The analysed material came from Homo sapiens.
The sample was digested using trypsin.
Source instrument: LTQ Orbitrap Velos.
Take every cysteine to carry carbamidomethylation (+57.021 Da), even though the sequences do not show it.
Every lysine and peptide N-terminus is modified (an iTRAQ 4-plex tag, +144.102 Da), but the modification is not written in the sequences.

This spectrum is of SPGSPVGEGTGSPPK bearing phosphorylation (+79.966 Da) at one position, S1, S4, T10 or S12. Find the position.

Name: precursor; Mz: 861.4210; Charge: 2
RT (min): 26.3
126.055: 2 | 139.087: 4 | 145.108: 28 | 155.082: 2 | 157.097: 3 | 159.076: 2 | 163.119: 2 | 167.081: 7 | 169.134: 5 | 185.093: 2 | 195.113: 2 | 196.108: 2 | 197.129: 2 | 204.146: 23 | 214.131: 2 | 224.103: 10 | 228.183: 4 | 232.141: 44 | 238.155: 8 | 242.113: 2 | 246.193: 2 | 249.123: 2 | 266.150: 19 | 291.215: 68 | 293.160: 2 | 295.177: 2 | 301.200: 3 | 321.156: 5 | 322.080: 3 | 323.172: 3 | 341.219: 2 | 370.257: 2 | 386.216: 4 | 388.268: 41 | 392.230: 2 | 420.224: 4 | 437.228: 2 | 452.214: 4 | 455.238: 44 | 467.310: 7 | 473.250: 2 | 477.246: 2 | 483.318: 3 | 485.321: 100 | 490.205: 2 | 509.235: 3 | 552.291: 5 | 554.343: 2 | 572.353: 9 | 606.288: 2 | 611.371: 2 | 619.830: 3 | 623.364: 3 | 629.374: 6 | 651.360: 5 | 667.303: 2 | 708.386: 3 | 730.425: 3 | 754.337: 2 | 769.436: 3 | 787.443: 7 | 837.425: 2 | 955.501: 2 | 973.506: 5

The site is S4: SPGS[+79.9663]PVGEGTGSPPK. Ion(s) b(1) at 232.141 and b(3) at 386.216: match for S4, no match for S1. y(6) at 730.425, y(7) at 787.443 and y(9) at 973.506 can be matched with the modification on S4, but not with it on T10. y(4) at 572.353, y(5) at 629.374 and y(7) at 787.443 will fit S4 but will not fit S12.

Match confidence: 99%
Fragment ions:
485.321	y(3)
291.215	y(1)
232.141	b(1)
455.238	b(4)-H3PO4
388.268	y(2)
145.108	intact tag
204.146	a(1)
224.103	int(GSP-H2O)
572.353	y(4)
167.081	int(SP-H2O)
787.443	y(7)
467.310	y(3)-H2O
629.374	y(5)
169.134	int(PV-CO)
651.360	b(6)-H3PO4
973.506	y(9)
552.291	b(5)-H3PO4
386.216	b(3)
322.080	int(PGS[+79.9663])
730.425	y(6)
157.097	int(VG)
619.830	y(12)-H3PO4++
301.200	a(2)
769.436	y(7)-H2O
708.386	b(7)-H3PO4
195.113	int(PP)
242.113	int(GSP)
155.082	int(PG)
159.076	int(GT)
837.425	b(8)-H3PO4
197.129	int(PV)
185.093	int(SP)
554.343	y(4)-H2O
955.501	y(9)-H2O
370.257	y(2)-H2O